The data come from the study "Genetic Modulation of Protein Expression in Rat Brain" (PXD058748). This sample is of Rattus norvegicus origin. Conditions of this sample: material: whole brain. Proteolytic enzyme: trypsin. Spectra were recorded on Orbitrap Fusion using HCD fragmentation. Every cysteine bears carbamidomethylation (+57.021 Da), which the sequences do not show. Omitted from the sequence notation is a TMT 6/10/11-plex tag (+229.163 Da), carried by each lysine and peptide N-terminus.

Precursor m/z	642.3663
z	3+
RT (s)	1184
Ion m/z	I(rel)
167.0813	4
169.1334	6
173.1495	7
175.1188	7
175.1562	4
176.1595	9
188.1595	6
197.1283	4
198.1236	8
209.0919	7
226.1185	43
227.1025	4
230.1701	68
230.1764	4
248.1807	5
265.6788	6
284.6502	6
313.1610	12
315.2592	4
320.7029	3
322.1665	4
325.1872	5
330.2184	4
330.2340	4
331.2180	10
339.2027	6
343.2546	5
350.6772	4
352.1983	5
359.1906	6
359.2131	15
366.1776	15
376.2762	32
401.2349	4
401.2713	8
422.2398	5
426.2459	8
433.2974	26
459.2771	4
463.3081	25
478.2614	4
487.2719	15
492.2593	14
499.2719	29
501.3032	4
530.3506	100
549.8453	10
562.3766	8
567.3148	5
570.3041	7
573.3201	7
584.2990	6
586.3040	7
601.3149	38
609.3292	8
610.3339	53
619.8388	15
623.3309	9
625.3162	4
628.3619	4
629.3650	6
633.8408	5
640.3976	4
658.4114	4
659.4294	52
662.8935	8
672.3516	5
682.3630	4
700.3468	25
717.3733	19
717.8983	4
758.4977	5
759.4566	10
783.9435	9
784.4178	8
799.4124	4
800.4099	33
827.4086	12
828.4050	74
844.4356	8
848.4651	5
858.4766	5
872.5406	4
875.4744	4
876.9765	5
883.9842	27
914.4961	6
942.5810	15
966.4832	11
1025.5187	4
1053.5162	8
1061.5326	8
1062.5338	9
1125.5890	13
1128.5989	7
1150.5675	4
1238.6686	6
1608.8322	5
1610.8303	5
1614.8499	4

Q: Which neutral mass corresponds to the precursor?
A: 1924.077 Da, which is the difference m/z − 1.00728 multiplied by 3.

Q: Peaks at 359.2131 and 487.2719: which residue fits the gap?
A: gap=128.0588; residue=glutamine (Q); residue mass=128.0586

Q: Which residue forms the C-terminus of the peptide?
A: Lysine, i.e. K.

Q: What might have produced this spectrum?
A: EQNPERPSVPVSK
Posterior probability: 99%
Other candidates: none found

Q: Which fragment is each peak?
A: y1+ +K 376.2762; y2+ +S 463.3081; y3+ +V 562.3766; y4+ +P 659.4294; y4++ 330.2184; y5+ +V 758.4977; y7+ +PS 942.5810; y8++ +R 549.8453; y10++ +PE 662.8935; y12++ +QN 783.9435; b1+ +E 359.2131; b2+ +Q 487.2719; b3+ +N 601.3149; b5+ +PE 827.4086; b6++ +R 492.2593; b8++ +PS 584.2990; b9++ +V 633.8408; b10++ +P 682.3630; b6-NH3+ 966.4832; b8-NH3+ 1150.5675; a1+ 331.2180; a2+ 459.2771; a3+ 573.3201; a5+ 799.4124; PSVPVS internal 567.3148; intact tag 230.1701

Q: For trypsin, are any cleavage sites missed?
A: No missed cleavages.

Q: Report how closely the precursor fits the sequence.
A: The m/z should be 642.3667 in theory, so the error is -0.7 ppm.